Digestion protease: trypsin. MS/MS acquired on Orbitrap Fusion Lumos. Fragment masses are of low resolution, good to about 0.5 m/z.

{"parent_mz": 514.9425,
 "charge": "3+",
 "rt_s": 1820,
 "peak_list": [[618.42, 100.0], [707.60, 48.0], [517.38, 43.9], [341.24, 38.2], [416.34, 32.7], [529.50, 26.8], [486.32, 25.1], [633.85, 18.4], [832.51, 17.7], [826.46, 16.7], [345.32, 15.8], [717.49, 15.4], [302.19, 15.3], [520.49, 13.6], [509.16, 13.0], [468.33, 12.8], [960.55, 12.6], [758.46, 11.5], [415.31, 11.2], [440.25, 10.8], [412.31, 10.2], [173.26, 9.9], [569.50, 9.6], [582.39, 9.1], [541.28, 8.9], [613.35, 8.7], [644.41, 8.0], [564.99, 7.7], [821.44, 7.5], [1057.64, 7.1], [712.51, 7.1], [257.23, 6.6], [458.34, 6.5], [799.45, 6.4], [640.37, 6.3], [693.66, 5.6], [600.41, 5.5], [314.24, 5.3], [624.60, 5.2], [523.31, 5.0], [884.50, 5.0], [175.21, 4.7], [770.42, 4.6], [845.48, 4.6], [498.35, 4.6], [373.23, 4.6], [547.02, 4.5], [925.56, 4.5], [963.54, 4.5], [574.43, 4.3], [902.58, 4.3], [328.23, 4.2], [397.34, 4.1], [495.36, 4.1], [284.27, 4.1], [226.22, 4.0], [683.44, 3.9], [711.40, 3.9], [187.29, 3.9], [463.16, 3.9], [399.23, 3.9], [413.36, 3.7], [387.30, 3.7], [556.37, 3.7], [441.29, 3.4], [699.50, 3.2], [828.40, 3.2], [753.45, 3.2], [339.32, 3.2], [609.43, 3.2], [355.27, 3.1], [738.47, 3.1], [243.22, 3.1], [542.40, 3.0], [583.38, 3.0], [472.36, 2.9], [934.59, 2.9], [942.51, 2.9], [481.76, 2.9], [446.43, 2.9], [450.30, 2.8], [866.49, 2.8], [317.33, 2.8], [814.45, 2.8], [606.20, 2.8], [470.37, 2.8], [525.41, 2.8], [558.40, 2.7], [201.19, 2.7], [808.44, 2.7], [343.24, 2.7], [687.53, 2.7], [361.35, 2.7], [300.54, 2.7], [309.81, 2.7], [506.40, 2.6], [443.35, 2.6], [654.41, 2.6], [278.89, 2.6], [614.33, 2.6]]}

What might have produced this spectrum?
TAELAPGADVTTAGLR, 0.99

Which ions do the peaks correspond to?
175.21 is y1+; 345.32 is y3+; 416.34 is y4+; 517.38 is y5+; 618.42 is y6+; 717.49 is y7+; 832.51 is y8+; 960.55 is y10+; 1057.64 is y11+; 529.50 is y11++; 302.19 is b3+; 415.31 is b4+; 486.32 is b5+; 640.37 is b7+; 711.40 is b8+; 826.46 is b9+; 925.56 is b10+; 699.50 is y7-H2O+; 520.49 is y11-H2O++; 468.33 is b5-H2O+; 173.26 is y3++ or b2+; 509.16 is precursor-H2O+++

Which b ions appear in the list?
b3, b4, b5, b7, b8, b9 and b10.

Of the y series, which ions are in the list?
y1, y3, y4, y5, y6, y7, y8, y10 and y11.